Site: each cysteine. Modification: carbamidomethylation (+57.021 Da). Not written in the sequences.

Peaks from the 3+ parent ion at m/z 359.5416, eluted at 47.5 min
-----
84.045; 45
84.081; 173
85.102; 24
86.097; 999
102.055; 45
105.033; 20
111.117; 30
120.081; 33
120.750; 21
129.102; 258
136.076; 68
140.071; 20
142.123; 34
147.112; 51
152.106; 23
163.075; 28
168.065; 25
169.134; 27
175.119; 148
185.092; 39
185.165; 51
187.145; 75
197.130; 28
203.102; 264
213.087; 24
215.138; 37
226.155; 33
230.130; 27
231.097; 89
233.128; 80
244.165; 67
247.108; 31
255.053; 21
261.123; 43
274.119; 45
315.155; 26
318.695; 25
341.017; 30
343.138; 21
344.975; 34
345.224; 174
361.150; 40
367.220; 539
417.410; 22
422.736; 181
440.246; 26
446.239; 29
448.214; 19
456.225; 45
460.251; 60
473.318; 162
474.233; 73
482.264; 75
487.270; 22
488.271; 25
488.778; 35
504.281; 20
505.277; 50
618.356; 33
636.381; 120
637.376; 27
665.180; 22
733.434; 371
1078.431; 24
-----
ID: LTEPYKGIR
Match confidence: 0.99
Modified residues: none; Error: +0.3 ppm; Share of listed intensity explained: 71%; Cleavages seen: 7 of 8; Observed mass: 1075.603 Da
What each peak is: E-H2O immonium 84.045, K-NH3 immonium 84.081, L/I immonium 86.097, E immonium 102.055, Y immonium 136.076, y1 175.119, a2 187.145, b2-H2O 197.130, TE-CO internal 203.102, TE-H2O internal 213.087, b2 215.138, TE internal 231.097, PY-CO internal 233.128, PY internal 261.123, y5²⁺ 318.695, y3 345.224, y6²⁺ 367.220, y7-H2O²⁺ 422.736, PYKG internal 446.239, y4 473.318, y8²⁺ 482.264, y5 636.381, y6 733.434

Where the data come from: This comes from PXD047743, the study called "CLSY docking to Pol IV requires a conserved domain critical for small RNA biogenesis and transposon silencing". Sample origin: Arabidopsis thaliana. The sample: material: flowers, immunoprecipitated. Cleavage enzyme: trypsin. Instrument of acquisition: Q Exactive.